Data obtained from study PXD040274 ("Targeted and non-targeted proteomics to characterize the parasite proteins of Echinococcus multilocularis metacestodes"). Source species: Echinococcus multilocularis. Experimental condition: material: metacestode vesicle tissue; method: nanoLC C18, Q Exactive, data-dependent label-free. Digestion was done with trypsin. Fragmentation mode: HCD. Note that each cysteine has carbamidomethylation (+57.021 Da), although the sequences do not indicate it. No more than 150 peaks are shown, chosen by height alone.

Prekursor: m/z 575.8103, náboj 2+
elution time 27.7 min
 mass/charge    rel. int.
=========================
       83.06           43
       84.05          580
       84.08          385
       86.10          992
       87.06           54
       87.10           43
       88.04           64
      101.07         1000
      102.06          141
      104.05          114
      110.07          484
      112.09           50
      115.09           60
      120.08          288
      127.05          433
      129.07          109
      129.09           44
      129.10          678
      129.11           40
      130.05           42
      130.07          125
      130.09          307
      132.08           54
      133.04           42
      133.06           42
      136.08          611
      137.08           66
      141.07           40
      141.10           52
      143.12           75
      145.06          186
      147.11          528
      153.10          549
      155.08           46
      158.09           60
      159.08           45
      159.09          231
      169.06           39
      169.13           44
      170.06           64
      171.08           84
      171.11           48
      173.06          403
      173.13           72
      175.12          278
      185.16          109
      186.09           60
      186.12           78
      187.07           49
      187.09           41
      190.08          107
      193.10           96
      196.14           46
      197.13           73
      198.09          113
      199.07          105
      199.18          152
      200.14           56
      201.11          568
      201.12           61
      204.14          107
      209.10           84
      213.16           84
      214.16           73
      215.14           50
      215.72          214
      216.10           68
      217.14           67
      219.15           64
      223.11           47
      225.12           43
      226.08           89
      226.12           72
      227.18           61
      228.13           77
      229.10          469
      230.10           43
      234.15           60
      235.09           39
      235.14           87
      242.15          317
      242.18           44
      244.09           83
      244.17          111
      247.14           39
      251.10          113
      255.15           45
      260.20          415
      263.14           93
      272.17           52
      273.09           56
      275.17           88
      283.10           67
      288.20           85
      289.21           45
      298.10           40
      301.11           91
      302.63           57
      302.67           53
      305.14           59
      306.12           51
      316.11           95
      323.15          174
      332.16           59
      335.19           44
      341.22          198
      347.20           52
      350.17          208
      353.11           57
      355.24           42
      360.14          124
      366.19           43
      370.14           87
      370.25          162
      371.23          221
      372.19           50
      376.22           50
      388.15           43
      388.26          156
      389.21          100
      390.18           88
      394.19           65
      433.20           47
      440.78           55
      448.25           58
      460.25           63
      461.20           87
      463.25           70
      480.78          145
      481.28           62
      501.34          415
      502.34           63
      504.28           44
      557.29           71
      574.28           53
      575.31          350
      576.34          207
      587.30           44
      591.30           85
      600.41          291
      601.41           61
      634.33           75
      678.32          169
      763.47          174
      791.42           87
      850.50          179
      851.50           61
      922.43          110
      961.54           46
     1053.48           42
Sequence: GDQSYVLQIK (0.99)
Modified residues: none | Mass error: +2.7 ppm | Share of listed intensity explained: 45% | Protein match: DnaJ subfamily C 1 (EmuJ_000683700, A0A068YAK1) | Protein positions: 474-483 | Observed mass: 1149.606 Da | Residues the ladder does not order: G1-D2
Marked peaks: 147.11: y1 | 260.20: y2 | 388.26: y3 | 501.34: y4 | 600.41: y5 | 763.47: y6 | 850.50: y7 | 173.06: b2 | 301.11: b3 | 388.15: b4 | 129.10: y1-H2O | 130.09: y1-NH3 | 370.25: y3-H2O | 371.23: y3-NH3 | 961.54: y8-NH3 | 480.78: y8-H2O²⁺ | 283.10: b3-H2O | 370.14: b4-H2O | 145.06: a2 | 332.16: int. SYV-H2O | 341.22: int. VLQ | 350.17: int. SYV | 355.24: int. LQI | 376.22: int. YVL | 463.25: int. SYVL | 504.28: int. YVLQ | 84.05: Imm-Q-NH3 | 84.08: Imm-K-NH3 | 86.10: Imm-L/I | 88.04: Imm-D | 101.07: Imm-Q | 136.08: Imm-Y | 87.10: Imm-L/I 13C | 137.08: Imm-Y 13C | 481.28: y8-H2O²⁺ 13C | 502.34: y4 13C | 601.41: y5 13C | 851.50: y7 13C